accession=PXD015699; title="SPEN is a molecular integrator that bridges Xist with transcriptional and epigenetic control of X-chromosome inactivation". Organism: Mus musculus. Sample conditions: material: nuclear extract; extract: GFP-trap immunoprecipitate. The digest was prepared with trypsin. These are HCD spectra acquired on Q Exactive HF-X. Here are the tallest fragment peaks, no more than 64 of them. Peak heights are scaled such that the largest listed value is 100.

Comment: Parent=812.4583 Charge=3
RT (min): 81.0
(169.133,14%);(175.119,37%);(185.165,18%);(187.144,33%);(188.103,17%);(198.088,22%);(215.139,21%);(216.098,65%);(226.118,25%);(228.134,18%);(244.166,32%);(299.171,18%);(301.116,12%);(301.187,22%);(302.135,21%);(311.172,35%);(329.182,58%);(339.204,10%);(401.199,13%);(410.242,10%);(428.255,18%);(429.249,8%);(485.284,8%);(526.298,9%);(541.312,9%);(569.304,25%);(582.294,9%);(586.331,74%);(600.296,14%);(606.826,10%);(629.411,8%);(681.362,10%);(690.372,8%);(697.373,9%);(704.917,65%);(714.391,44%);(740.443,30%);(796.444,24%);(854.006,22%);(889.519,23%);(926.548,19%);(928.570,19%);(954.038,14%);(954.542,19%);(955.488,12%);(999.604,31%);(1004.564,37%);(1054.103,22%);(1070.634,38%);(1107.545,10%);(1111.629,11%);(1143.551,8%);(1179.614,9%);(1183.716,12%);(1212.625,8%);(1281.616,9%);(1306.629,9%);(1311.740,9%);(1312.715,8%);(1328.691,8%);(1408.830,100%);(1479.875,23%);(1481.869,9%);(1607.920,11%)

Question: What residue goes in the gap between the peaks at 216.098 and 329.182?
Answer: Measured gap 113.084 versus residue mass 113.084: a match to leucine or isoleucine (L/I).

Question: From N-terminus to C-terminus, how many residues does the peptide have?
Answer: A total of 23 residues.

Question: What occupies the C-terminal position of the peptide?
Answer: Residue: arginine (R).

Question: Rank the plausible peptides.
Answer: NTLVTEAVQAPQLAAEAVNVIKR
Confidence: almost certain

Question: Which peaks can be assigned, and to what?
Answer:
y1: 175.119
y5: 629.411
y8: 928.570
y9: 999.604
y10: 1070.634
y11: 1183.716
y13: 1408.830
y13++: 704.917
y14: 1479.875
y14++: 740.443
y15: 1607.920
y16++: 854.006
y17++: 889.519
y18++: 954.038
y19++: 1004.564
y20++: 1054.103
b2: 216.098
b3: 329.182
b4: 428.255
b2-H2O: 198.088
b3-H2O: 311.172
b4-H2O: 410.242
a2: 188.103
a3: 301.187
internal TL-CO: 187.144
internal TL: 215.139
internal PQ: 226.118
internal VQ: 228.134
internal AVQ: 299.171
internal TEA: 302.135
internal PQL: 339.204
y18++ M+1: 954.542

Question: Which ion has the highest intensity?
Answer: The ion y13 accounts for m/z 1408.830: the last 13 residues (PQLAAEAVNVIKR), charge 1+.

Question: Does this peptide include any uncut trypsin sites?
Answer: The count is 1, after K22.

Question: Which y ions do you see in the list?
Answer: y1, y5, y8, y9, y10, y11, y13, y14, y15, y16, y17, y18, y19 and y20.